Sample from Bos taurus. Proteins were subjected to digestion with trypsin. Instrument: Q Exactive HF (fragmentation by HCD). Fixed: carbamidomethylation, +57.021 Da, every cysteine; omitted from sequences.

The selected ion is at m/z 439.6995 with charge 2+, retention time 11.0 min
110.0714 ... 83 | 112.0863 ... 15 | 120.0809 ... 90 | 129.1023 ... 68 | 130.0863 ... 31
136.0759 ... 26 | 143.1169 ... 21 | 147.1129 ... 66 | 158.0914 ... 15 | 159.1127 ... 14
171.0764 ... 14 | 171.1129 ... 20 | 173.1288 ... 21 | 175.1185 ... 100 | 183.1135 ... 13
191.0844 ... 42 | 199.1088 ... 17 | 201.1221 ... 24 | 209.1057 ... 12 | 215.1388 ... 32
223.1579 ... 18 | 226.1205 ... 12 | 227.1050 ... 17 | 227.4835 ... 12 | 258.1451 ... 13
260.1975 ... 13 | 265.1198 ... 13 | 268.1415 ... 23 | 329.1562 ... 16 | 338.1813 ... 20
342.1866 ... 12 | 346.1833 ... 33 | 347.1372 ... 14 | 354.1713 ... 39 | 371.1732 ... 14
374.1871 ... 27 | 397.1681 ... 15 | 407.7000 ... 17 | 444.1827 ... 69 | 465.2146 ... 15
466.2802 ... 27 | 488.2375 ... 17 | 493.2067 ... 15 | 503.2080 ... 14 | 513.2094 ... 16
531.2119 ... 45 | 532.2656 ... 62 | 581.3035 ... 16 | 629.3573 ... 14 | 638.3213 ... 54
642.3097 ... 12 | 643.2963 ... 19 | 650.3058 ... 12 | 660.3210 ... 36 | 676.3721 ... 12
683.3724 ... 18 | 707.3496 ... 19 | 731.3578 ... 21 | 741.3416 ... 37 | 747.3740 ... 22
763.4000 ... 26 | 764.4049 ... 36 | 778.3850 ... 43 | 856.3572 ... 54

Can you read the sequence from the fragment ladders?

The precursor at m/z 439.6995 with charge 2+ has a neutral mass of 877.384 Da.

y ions in order from the C-terminus, measured from water plus a proton (19.018):
y1 175.1185: +156.1007 = R
y3 346.1833: +171.0648 = a gap that may be G + N (this step gives no order)
y4 532.2656: +186.0823 = W
y5 660.3210: +128.0554 = Q
y6 731.3578: +71.0368 = A
Whole peptide (MH+) minus the last y ion: 147.03 = M(+15.99)

Putting the steps together: M(ox)AQW(171.0648 Da)R. This is not a full sequence.

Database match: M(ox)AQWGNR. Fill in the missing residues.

171.0648 = GN (calculated 171.064)
Whole peptide: calculated 877.386 Da, measured 877.384.

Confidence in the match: 0.99
Ions assigned:
ion	m/z
y1	175.12
y3	346.18
y4	532.27
y5	660.32
y6	731.36
b3	347.14
y1-NH3	158.09
y3-NH3	329.16
y5-NH3	643.30
a2	191.08
prec-CH4SO^2+	407.70
Imm-R-NH3	112.09